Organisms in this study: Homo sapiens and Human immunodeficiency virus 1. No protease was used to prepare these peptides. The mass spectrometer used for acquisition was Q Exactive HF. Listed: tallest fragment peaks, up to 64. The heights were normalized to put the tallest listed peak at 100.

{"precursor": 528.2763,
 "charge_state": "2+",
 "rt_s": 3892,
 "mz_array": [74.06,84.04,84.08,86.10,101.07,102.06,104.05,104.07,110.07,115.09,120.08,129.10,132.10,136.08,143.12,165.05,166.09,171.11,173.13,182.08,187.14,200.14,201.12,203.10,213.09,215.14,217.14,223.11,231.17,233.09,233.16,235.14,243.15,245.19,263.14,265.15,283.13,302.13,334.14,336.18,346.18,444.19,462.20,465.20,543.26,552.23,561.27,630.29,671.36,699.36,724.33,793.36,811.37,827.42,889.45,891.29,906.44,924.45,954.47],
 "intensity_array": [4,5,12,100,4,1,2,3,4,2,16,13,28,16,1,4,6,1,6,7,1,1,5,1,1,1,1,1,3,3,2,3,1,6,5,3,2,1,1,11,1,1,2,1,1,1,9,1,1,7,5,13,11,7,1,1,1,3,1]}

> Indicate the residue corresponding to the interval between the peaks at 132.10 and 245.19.
Between the peaks lies a gap of 113.09, matching leucine or isoleucine (L/I), for which the residue mass is 113.08.

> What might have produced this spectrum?
KMSDVYSIL
Confidence: very strong, 99%
Other contenders: none found

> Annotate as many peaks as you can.
84.08 (imm. K-NH3), 86.10 (imm. L/I), 104.05 (imm. M), 132.10 (y1), 136.08 (imm. Y), 173.13 (internal-SI-CO), 201.12 (internal-SI), 235.14 (internal-VY-CO), 245.19 (y2), 263.14 (internal-VY), 302.13 (internal-SDV), 444.19 (b4-H2O), 462.20 (b4), 465.20 (internal-SDVY), 543.26 (b5-H2O), 561.27 (b5), 724.33 (b6), 793.36 (b7-H2O), 811.37 (b7), 906.44 (b8-H2O), 924.45 (b8)

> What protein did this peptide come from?
Exostosin-2 (EXT2, Q93063, Homo sapiens), residues 369 to 377.

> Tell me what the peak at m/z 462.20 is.
m/z: 462.20 | Ion: b4 | Description: the first 4 residues (KMSD), charge 1+

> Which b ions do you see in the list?
b4, b5, b6, b7 and b8.

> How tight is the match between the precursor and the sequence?
m/z (calc) = 528.2757; error = +1.1 ppm.